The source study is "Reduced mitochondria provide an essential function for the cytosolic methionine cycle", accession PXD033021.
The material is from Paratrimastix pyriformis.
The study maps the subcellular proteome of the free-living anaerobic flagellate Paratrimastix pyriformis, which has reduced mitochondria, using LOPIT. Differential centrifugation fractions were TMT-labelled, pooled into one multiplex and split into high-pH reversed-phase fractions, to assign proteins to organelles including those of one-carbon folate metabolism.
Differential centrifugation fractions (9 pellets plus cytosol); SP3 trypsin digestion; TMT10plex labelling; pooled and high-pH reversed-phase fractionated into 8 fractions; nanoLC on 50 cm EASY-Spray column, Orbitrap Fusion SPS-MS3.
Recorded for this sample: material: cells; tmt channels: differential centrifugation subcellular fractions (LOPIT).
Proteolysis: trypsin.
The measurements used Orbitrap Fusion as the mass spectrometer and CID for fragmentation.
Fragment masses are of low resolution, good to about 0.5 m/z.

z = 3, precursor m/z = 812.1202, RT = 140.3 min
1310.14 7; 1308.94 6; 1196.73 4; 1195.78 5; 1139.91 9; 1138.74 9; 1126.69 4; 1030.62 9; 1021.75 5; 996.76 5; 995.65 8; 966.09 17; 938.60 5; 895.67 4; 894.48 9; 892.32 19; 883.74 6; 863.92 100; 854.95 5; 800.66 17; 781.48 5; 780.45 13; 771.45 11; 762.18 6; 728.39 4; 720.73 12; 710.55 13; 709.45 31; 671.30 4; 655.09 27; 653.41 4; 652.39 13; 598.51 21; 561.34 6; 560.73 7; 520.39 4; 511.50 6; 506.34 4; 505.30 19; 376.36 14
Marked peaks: {"y1": 376.36, "y2": 505.30, "y2 13C": 506.34, "b11²⁺": 598.51, "y3": 652.39, "b12²⁺": 655.09, "b5": 671.30, "y4": 709.45, "y4 13C": 710.55, "b13²⁺": 720.73, "b6": 728.39, "b14-H2O²⁺": 762.18, "y5": 780.45, "y5 13C": 781.48, "b16²⁺": 863.92, "b17²⁺": 892.32, "y6": 894.48, "y6 13C": 895.67, "b8": 938.60, "y7": 995.65, "y7 13C": 996.76, "y8": 1126.69, "b10": 1138.74, "b11": 1195.78, "b11 13C": 1196.73, "b12": 1308.94}
First choice: [TMT6plex]-LGAAEGPLTVGIMTNAGFEK[TMT6plex] 0.99
Formula: C103[13C]8H182N24[15N]2O32S
Bond coverage: 13 of 19
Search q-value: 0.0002
Protein match: Acyl-CoA synthetase (PAPYR_4350, A0ABQ8UNM6)
Residues: 632-651
Species: Paratrimastix pyriformis
Neutral mass: 2433.339 Da